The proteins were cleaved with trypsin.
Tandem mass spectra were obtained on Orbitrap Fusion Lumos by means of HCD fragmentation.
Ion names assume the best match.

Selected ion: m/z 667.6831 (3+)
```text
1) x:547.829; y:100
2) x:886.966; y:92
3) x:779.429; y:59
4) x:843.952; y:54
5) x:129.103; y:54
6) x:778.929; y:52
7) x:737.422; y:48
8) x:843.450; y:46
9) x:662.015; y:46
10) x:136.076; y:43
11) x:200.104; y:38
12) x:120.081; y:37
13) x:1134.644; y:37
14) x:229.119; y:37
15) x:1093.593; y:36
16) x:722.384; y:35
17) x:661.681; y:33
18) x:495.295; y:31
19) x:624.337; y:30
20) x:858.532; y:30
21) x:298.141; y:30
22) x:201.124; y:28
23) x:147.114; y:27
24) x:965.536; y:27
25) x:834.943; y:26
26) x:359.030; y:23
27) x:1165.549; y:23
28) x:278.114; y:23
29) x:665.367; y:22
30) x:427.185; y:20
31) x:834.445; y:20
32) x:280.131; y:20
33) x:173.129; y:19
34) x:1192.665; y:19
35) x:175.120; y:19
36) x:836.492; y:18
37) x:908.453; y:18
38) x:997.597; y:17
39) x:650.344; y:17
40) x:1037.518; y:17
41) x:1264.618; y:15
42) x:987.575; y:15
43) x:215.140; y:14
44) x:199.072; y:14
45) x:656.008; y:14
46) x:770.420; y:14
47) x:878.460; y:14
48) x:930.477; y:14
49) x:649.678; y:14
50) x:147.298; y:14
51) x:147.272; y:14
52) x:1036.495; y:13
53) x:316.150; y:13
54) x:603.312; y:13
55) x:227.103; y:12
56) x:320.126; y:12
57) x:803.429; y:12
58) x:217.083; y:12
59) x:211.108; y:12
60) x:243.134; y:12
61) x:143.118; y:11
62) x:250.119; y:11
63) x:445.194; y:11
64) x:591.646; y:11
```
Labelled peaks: 147.114 y1 +K, 495.295 y4 +GYK, 624.337 y5 +E, 737.422 y6 +L, 836.492 y7 +V, 965.536 y8 +E, 1093.593 y9 +Q, 1192.665 y10 +V, 665.367 y11++ +H, 722.384 y12++ +N, 778.929 y13++ +L, 843.450 y14++ +E, 886.966 y15++ +S, 591.646 y15+++, 930.477 y16++ +S, 229.119 b2 +[Formyl]-LS, 316.150 b3 +S, 445.194 b4 +E, 908.453 b8, 1165.549 b10 +QE, 1264.618 b11 +V, 129.103 y1-H2O, 770.420 y13-NH3++, 834.445 y14-H2O++, 834.943 y14-NH3++, 878.460 y15-NH3++, 211.108 b2-H2O, 298.141 b3-H2O, 427.185 b4-H2O, 201.124 a2, 661.681 prec-H2O+++, 662.015 prec-NH3+++, 199.072 internal-SE-H2O, 215.140 internal-EL-CO, 217.083 internal-SE, 243.134 internal-EL, 136.076 imm. Y, 779.429 y13++ iso1, 843.952 y14++ iso1
ID: [Formyl]-LSSELNHVQEVLEGYKK (fair, 70%); alternatively LS[Formyl]SELNHVQEVLEGYKK (speculative, 10%); alternatively something unlisted (speculative, 20%)
Too few site-determining ions to place the modification firmly.